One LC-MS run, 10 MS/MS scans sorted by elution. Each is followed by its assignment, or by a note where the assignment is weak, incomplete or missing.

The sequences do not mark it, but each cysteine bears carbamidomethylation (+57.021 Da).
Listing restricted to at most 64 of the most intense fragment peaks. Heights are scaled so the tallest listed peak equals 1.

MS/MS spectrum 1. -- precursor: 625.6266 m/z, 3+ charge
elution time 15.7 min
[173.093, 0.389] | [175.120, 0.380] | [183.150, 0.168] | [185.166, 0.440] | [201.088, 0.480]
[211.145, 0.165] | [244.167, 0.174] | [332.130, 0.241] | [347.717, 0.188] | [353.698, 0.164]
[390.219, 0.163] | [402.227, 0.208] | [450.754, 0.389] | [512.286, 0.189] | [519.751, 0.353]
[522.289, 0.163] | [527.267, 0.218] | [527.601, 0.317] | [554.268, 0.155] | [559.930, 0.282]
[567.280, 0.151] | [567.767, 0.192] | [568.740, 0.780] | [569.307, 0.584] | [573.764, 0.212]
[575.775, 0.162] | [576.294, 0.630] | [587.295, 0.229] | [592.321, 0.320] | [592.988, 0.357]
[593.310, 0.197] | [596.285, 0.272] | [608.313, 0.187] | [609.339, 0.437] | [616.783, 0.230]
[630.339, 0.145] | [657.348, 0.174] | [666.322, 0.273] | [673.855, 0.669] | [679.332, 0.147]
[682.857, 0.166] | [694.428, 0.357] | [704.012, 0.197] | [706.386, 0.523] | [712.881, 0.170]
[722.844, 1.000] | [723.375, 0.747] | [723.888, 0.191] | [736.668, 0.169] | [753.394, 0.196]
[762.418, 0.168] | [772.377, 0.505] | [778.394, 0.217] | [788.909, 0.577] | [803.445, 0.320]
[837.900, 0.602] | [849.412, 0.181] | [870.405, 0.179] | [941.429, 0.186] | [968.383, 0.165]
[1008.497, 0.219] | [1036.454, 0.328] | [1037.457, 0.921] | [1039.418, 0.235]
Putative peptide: AEMVSTNIRHS[Phospho]PPAER - 0.85; something unlisted - 0.15
Chemical formula: C74H124N25O28PS
Mass error: +3.9 ppm
Bond coverage: 6 of 15
Protein's organism: Mus musculus
What each peak is: 175.120: y1+ +R | 569.307: y5+ | 679.332: y11++ | 722.844: y12++ +S | 772.377: y13++ +V | 837.900: y14++ +M | 201.088: b2+ +AE | 332.130: b3+ +M | 630.339: y11-H3PO4++ | 673.855: y12-H3PO4++ | 788.909: y14-H3PO4++ | 173.093: a2+

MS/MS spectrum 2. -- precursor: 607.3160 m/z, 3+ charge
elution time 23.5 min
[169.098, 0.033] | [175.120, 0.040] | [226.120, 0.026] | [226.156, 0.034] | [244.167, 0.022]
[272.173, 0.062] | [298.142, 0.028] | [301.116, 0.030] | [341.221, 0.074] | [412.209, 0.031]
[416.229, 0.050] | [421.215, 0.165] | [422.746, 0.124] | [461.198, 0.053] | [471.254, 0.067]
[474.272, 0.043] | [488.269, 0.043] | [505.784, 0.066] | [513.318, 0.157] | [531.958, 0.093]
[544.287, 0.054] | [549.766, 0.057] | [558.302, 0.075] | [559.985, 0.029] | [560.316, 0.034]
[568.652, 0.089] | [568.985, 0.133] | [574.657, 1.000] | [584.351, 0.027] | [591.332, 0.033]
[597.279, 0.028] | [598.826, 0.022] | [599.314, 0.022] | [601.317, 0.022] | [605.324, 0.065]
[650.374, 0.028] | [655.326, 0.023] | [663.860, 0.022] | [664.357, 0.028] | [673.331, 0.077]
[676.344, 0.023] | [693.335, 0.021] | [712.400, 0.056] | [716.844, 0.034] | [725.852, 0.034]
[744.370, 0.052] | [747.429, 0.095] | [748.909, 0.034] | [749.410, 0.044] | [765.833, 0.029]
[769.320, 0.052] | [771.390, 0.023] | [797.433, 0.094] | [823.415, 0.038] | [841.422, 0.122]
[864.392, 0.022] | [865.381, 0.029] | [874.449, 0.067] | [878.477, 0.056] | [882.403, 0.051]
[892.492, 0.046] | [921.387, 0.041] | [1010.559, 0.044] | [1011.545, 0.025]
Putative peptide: KPGLSQTPS[Phospho]PPHPQLR - 0.99
Chemical formula: C77H127N24O25P
Mass error: +6.6 ppm
Bond coverage: 7 of 15
Protein's organism: Mus musculus
What each peak is: 175.120: y1+ +R | 513.318: y4+ +PQL | 650.374: y5+ +H | 747.429: y6+ +P | 422.746: y7++ +P | 226.156: b2+ +KP | 712.400: b7+ | 823.415: b15++ | 1010.559: y9-H3PO4+ | 505.784: y9-H3PO4++ | 663.860: y12-H3PO4++ | 748.909: y14-H3PO4++ | 797.433: y15-H3PO4++ | 878.477: b9-H3PO4+ | 488.269: b10-H3PO4++ | 605.324: b12-H3PO4++ | 574.657: precursor-H3PO4+++ | 601.317: precursor-H2O+++ | 226.120: PQ internal | 664.357: y12-H3PO4++ isotope | 749.410: y14-H3PO4++ isotope

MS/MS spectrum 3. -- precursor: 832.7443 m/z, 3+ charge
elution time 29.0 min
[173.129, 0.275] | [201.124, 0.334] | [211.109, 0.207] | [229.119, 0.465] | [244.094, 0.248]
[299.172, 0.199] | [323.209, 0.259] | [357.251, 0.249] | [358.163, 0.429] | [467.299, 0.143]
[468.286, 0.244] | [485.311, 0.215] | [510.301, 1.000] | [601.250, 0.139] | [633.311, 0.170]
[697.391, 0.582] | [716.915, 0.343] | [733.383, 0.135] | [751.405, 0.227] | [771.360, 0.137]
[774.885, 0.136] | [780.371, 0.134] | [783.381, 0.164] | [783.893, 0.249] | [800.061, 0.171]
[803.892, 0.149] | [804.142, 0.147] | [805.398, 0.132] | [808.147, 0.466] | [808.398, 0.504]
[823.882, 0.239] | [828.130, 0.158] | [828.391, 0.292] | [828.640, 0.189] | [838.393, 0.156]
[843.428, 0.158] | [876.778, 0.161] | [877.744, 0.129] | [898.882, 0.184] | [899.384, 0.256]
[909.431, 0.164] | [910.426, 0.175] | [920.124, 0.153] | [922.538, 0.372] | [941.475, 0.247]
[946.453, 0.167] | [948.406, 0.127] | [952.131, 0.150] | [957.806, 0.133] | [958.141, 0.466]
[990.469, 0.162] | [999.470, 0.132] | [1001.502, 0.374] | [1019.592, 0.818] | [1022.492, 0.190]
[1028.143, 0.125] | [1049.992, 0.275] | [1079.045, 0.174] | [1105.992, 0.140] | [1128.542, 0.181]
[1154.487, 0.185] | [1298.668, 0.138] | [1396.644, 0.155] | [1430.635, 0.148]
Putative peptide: AAVGVTGNDITTPPNKEPPPS[Phospho]PEK - 0.85; something unlisted - 0.15
Chemical formula: C105H171N28O40P
Mass error: +6.6 ppm
Bond coverage: 4 of 23
Protein's organism: Mus musculus
What each peak is: 1396.644: y12+ | 999.470: y18++ | 1049.992: y19++ +T | 299.172: b4+ | 733.383: y7-H3PO4+ | 1298.668: y12-H3PO4+ | 990.469: y18-H2O++ | 1079.045: y21-H3PO4++

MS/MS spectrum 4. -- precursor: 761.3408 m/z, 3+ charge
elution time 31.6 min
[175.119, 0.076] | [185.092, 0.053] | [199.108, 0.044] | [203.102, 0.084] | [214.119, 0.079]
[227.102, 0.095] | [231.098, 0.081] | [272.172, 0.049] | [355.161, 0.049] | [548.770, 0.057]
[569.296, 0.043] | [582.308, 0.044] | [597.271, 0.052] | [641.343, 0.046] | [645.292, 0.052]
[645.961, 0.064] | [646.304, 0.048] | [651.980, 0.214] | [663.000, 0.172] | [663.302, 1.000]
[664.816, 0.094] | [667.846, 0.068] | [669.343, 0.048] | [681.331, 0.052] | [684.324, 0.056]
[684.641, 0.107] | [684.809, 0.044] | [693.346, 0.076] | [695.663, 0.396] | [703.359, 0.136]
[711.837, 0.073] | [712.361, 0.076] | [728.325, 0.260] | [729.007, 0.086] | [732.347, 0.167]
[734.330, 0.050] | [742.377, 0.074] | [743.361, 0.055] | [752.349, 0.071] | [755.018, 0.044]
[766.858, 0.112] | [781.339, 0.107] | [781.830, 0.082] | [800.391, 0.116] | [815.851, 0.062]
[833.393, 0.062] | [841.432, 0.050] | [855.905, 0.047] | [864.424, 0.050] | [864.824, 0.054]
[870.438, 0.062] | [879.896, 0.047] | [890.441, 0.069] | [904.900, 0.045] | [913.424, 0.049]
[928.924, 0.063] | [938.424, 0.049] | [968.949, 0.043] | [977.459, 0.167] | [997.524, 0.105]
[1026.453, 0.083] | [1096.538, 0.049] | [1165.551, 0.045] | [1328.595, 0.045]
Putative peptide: TEPEQGTLYS[Phospho]PEQTSLHER - 0.99
Chemical formula: C93H145N26O39P
Mass error: +4.6 ppm
Bond coverage: 7 of 18
Protein's organism: Mus musculus
What each peak is: 175.119: y1+ +R | 641.343: y5+ | 742.377: y6+ +T | 870.438: y7+ +Q | 1096.538: y9+ +PE | 548.770: y9++ | 913.424: y15++ | 1026.453: y17++ +PE | 684.641: y17+++ | 231.098: b2+ +TE | 1165.551: y10-H3PO4+ | 664.816: y11-H3PO4++ | 800.391: y14-H3PO4++ | 864.424: y15-H3PO4++ | 904.900: y15-NH3++ | 928.924: y16-H3PO4++ | 977.459: y17-H3PO4++ | 203.102: a2+ | 355.161: PEQ internal

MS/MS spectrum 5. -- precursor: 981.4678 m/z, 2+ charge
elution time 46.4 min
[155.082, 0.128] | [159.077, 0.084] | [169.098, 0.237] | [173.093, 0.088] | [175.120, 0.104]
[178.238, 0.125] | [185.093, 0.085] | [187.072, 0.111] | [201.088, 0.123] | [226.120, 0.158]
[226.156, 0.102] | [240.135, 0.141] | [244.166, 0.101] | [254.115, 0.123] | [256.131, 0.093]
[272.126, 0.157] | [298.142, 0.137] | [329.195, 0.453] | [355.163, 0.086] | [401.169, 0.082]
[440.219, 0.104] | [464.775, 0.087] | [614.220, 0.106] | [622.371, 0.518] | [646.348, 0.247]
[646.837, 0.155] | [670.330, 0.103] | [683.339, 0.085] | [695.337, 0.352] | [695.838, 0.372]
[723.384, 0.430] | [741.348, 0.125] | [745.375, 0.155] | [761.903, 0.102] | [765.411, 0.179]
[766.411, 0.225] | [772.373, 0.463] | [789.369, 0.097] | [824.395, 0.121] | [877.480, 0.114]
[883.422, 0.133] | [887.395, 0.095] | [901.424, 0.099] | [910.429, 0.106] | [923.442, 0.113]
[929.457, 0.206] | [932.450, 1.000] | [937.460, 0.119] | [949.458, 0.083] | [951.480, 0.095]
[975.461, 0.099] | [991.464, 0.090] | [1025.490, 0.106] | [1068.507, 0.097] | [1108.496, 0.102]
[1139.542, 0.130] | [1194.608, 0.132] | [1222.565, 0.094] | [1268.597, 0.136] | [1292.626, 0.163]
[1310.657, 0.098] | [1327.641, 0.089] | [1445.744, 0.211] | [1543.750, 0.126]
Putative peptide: STTEPGPPGYSVS[Phospho]PPVPGR - 0.90
Chemical formula: C83H129N22O31P
Mass error: +14.2 ppm
Bond coverage: 6 of 18
Protein's organism: Mus musculus
What each peak is: 175.120: y1+ +R | 329.195: y3+ +PG | 622.371: y6+ +PPV | 789.369: y7+ +S[Phospho] | 695.337: y13++ | 1543.750: y15+ +PG | 772.373: y15++ | 646.348: y13-H3PO4++ | 723.384: y15-H3PO4++ | 272.126: b3-H2O+ | 401.169: b4-H2O+ | 155.082: PG internal | 695.838: y13++ isotope

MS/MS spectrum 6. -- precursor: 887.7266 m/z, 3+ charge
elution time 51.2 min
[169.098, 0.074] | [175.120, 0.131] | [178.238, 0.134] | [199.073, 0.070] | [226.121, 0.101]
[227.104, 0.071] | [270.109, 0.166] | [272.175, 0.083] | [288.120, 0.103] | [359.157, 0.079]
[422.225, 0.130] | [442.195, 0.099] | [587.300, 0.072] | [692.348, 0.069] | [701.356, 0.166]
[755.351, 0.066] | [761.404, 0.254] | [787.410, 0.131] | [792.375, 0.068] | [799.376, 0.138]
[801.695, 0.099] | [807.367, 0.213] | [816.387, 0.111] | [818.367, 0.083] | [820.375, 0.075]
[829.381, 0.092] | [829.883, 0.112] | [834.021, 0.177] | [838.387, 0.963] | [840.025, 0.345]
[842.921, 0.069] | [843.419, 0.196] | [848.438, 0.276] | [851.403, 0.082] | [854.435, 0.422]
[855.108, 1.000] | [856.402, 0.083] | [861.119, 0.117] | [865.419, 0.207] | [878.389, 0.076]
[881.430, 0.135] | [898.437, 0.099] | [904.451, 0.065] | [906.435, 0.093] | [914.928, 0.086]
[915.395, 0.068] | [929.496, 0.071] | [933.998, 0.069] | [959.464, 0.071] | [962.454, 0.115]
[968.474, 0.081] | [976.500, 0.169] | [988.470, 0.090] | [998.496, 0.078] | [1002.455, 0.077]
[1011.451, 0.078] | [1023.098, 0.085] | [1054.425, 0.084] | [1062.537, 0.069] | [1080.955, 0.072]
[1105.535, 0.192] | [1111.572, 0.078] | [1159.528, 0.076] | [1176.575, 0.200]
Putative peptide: DTAATFQSVDGS[Phospho]PQAEQSPLESTSK - 0.50; DTAATFQS[Phospho]VDGSPQAEQSPLESTSK - 0.30; DTAAT[Phospho]FQSVDGSPQAEQSPLESTSK - 0.05
Protein's organism: Mus musculus
What each peak is, taking the likeliest candidate: 422.225: y4+ | 761.404: y7+ +PLE | 848.438: y8+ +S | 976.500: y9+ +Q | 1105.535: y10+ +E | 1176.575: y11+ +A | 288.120: b3+ +DTA | 359.157: b4+ +A | 959.464: y9-NH3+ | 692.348: y13-H2O++ | 914.928: y18-H3PO4++ | 199.073: b2-H2O+ | 270.109: b3-H2O+ | 442.195: b5-H2O+

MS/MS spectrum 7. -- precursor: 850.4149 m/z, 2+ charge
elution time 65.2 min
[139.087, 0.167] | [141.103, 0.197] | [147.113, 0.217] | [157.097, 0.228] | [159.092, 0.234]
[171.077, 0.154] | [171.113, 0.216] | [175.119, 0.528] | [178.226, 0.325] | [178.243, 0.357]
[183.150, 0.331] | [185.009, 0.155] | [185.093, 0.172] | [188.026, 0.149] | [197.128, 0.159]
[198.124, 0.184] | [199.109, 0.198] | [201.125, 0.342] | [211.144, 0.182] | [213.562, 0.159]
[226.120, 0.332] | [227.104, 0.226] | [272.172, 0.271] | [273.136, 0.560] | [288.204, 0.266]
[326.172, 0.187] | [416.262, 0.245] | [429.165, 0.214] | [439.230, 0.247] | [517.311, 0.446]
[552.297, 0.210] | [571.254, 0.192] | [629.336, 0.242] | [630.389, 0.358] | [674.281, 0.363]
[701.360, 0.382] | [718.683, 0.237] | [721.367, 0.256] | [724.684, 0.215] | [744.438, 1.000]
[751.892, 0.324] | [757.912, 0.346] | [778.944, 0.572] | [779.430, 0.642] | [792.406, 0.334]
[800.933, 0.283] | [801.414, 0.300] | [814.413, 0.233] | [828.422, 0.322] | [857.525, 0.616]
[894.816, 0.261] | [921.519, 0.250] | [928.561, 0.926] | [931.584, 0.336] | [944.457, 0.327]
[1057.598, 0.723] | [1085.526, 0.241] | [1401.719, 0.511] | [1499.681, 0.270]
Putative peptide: VTSGS[Phospho]MEALNLTQLR - 0.90; VTS[Phospho]GSMEALNLTQLR - 0.10
Chemical formula: C67H119N20O27PS
Mass error: +8.3 ppm
Bond coverage: 10 of 14
Protein's organism: Mus musculus
What each peak is, taking the likeliest candidate: 175.119: y1+ +R | 288.204: y2+ +L | 416.262: y3+ +Q | 517.311: y4+ +T | 630.389: y5+ +L | 744.438: y6+ +N | 857.525: y7+ +L | 928.561: y8+ +A | 1057.598: y9+ +E | 1499.681: y13+ | 201.125: b2+ +VT | 629.336: y11-H3PO4++ | 1401.719: y13-H3PO4+ | 701.360: y13-H3PO4++ | 751.892: y14-H3PO4++ | 674.281: b7-H3PO4+ | 1085.526: b11-H3PO4+ | 801.414: precursor-H3PO4++

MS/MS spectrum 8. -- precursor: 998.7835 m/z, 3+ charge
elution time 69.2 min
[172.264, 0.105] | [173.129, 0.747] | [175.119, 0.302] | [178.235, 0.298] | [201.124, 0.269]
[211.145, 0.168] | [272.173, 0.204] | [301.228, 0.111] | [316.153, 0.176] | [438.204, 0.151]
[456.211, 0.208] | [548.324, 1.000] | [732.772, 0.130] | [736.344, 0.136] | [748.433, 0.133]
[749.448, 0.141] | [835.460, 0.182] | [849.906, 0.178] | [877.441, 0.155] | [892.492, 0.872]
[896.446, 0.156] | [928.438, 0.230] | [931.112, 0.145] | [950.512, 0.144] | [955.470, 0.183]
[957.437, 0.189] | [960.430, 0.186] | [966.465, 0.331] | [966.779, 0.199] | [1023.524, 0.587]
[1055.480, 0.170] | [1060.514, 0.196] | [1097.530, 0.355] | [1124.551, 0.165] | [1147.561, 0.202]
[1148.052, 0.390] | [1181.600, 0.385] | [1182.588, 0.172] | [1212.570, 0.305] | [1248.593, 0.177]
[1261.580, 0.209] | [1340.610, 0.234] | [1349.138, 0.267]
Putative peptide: SLDSAETYSQHAQS[Phospho]LDGTMGSSIPLYR - 0.55; SLDSAETYS[Phospho]QHAQSLDGTMGSSIPLYR - 0.20; SLDSAET[Phospho]YSQHAQSLDGTMGSSIPLYR - 0.10; something unlisted - 0.15
Protein's organism: Mus musculus
What each peak is, taking the likeliest candidate: 175.119: y1+ +R | 548.324: y4+ +PLY | 748.433: y6+ +SI | 835.460: y7+ +S | 892.492: y8+ +G | 1023.524: y9+ +M | 1181.600: y11+ +GT | 201.124: b2+ +SL | 316.153: b3+ +D | 1055.480: y19-H2O++ | 1147.561: y21-H3PO4++ | 456.211: b5-H2O+ | 173.129: a2+ | 211.145: IP internal

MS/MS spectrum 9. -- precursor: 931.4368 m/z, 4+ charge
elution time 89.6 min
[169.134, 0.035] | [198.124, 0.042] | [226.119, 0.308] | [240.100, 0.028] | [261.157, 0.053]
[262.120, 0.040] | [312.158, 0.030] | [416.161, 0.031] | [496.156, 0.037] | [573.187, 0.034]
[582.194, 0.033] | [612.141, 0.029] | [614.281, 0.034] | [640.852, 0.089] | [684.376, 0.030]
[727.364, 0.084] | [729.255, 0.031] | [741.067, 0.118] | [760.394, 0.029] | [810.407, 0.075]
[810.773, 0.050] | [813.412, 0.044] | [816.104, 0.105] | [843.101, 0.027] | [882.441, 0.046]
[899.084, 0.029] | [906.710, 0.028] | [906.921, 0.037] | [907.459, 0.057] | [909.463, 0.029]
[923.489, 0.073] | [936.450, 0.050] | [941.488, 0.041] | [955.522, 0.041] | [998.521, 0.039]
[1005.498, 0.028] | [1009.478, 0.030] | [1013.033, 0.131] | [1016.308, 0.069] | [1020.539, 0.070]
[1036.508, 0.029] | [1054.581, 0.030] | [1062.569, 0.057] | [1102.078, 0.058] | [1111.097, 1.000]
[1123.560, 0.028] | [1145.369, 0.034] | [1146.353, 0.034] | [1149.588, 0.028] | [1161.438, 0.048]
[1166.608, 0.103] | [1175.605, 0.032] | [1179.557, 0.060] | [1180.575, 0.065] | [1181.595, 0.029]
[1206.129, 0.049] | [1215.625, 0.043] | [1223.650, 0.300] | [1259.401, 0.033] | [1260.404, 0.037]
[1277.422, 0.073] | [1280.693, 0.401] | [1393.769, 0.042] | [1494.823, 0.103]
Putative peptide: QS[Phospho]SMDSEGNFNPQPVDTSNITIPEKLEYFINK - 0.45; QSS[Phospho]MDSEGNFNPQPVDTSNITIPEKLEYFINK - 0.35; QSSMDS[Phospho]EGNFNPQPVDTSNITIPEKLEYFINK - 0.10
Protein's organism: Mus musculus
What each peak is, taking the likeliest candidate: 261.157: y2+ +NK | 684.376: y5+ +YFI | 813.412: y6+ +E | 1280.693: y10+ | 640.852: y10++ | 1393.769: y11+ +I | 1494.823: y12+ +T | 955.522: y16++ | 1013.033: y17++ +D | 1062.569: y18++ +V | 1111.097: y19++ +P | 741.067: y19+++ | 1223.650: y21++ +PQ | 816.104: y21+++ | 1016.308: b9+ | 1277.422: b11+ +FN | 1166.608: y9-NH3+ | 416.161: b4-H3PO4+ | 612.141: b5-NH3+ | 1145.369: b10-H2O+ | 1146.353: b10-NH3+ | 1259.401: b11-H2O+ | 1260.404: b11-NH3+ | 198.124: PQ-CO internal | 226.119: PQ internal | 262.120: NF internal | 312.158: PVD internal | 614.281: PVDTSN internal | 760.394: PEKLEY internal

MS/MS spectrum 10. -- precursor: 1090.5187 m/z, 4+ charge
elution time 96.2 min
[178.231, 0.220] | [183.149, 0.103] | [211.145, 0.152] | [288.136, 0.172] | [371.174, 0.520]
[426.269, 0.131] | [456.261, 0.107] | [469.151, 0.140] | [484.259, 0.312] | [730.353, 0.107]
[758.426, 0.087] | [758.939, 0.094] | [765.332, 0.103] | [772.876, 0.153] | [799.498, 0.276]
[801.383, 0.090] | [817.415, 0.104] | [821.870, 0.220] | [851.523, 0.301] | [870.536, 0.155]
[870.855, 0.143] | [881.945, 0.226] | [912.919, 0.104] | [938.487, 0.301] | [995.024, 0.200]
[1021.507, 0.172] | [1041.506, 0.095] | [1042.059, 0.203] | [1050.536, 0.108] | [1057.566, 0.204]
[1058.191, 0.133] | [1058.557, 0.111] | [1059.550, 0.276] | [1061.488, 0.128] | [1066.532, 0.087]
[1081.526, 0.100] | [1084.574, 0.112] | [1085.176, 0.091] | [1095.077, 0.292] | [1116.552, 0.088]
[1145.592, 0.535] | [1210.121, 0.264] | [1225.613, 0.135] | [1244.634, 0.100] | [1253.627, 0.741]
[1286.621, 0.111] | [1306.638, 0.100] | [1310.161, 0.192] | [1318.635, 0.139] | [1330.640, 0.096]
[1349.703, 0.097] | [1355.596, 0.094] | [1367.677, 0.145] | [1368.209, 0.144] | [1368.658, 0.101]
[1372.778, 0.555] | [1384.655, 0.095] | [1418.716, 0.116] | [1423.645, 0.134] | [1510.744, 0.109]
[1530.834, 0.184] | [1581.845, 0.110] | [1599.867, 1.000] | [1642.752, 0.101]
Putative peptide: LPPIHQFS[Phospho]IES[Phospho]DTDLSETAELIEEYEVFDPTRPRPK - 0.60; LPPIHQFS[Phospho]IESDT[Phospho]DLSETAELIEEYEVFDPTRPRPK - 0.20; LPPIHQFSIES[Phospho]DT[Phospho]DLSETAELIEEYEVFDPTRPRPK - 0.10
Protein's organism: Mus musculus
What each peak is, taking the likeliest candidate: 851.523: y7+ | 426.269: y7++ | 817.415: y13++ | 881.945: y14++ +E | 938.487: y15++ +I | 995.024: y16++ +L | 1059.550: y17++ +E | 1095.077: y18++ +A | 1145.592: y19++ +T | 1210.121: y20++ +E | 1253.627: y21++ +S | 1310.161: y22++ +L | 1367.677: y23++ +D | 211.145: b2+ +LP | 870.855: b14++ | 1050.536: y17-H2O++ | 1244.634: y21-H2O++ | 821.870: b14-H3PO4++ | 183.149: a2+

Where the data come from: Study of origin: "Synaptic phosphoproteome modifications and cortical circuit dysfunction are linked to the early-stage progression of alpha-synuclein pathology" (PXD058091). Sample origin: Mus musculus. Recorded for this sample: strain: C57; material: sensorimotor cortex homogenate; treatment: alpha-synuclein preformed fibrils; time: 3 months post-injection; extract: phosphopeptide enrichment (PolyMAC). The proteins underwent trypsin digestion. Measured on Orbitrap Fusion Lumos (HCD).